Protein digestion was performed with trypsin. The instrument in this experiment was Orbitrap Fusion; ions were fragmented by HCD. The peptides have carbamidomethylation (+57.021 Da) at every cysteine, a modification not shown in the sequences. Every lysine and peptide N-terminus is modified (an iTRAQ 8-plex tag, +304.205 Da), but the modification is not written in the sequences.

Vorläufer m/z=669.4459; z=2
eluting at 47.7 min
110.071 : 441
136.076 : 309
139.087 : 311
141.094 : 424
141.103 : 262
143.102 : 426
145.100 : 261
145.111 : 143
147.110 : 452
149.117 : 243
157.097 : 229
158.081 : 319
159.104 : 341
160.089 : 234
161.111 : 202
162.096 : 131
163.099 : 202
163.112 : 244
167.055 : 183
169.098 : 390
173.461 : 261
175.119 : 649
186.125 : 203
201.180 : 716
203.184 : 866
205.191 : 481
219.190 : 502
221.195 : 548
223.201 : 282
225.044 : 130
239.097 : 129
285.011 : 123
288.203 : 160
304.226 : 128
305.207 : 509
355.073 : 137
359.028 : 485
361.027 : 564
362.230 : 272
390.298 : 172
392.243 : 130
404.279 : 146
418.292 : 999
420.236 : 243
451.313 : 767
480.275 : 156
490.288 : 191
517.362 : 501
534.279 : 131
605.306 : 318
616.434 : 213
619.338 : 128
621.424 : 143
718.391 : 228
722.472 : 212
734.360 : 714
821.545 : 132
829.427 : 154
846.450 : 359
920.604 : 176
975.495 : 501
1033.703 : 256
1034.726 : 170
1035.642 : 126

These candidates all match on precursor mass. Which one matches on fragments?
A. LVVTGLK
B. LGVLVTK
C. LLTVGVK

The peptide is LVVTGLK (A). b and y ion matches: 8 for A, 3 for B and 3 for C.

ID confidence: 95%
Matched peaks:
| m/z | ion |
|---|---|
| 418.292 | b1 |
| 451.313 | y1 |
| 517.362 | b2 |
| 616.434 | b3 |
| 722.472 | y4 |
| 920.604 | y6 |
| 390.298 | a1 |
| 621.424 | y3 |
| 821.545 | y5 |